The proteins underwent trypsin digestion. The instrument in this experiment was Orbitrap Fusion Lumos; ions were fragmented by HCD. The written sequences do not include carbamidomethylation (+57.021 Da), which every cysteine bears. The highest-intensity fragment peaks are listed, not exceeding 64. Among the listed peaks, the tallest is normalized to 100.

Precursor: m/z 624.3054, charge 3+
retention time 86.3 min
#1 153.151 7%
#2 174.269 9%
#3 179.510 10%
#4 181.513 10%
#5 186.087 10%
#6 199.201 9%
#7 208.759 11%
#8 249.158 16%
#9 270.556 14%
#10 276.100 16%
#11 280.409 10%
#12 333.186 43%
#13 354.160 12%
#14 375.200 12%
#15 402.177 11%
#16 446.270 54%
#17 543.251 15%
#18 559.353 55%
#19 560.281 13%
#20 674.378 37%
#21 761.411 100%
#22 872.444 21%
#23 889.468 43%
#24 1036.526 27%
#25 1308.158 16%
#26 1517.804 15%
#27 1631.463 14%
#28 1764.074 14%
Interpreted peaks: y3 = 333.186 | y4 = 446.270 | y5 = 559.353 | y6 = 674.378 | y7 = 761.411 | y8 = 889.468 | y9 = 1036.526 | b2 = 186.087 | b5 = 560.281 | y8-NH3 = 872.444 | b5-NH3 = 543.251 | internal M(+15.99)Q = 276.100 | internal NFL = 375.200
Hits:
1. ANNFLM(+15.99)QFQSDILGTR, 99%
Elemental formula: C81H127N23O26S; Precursor mass error: -5.3 ppm; Share of listed intensity explained: 71%; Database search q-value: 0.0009; Neutral mass: 1869.894 Da; Termini: one end was not made by the enzyme